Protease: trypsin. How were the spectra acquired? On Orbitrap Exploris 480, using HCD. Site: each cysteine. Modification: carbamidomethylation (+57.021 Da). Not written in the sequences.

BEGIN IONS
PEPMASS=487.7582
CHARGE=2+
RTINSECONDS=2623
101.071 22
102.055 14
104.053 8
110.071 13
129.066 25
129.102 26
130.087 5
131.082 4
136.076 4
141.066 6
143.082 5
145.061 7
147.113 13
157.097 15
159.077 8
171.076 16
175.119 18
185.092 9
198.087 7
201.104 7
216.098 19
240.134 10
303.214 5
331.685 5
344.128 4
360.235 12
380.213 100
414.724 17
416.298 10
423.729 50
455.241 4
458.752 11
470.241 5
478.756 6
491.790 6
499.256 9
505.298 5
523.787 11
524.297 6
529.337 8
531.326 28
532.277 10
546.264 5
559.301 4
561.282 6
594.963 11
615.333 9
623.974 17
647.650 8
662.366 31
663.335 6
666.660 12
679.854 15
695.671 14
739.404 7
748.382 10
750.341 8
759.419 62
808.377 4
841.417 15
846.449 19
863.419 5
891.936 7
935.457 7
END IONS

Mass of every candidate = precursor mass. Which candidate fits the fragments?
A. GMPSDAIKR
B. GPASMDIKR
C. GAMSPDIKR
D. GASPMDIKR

Answer: D

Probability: 0.99
Peak labels:
  175.12 y1
  303.21 y2
  416.30 y3
  531.33 y4
  662.37 y5
  331.69 y5(2+)
  759.42 y6
  380.21 y6(2+)
  846.45 y7
  423.73 y7(2+)
  129.07 b2
  216.10 b3
  414.72 y7-H2O(2+)
  198.09 b3-H2O
  101.07 a2
  478.76 parent-H2O(2+)
  131.08 AS-CO internal
  141.07 AS-H2O internal
  157.10 SP-CO internal
  159.08 AS internal
  185.09 SP internal
  344.13 PMD internal
  104.05 M immonium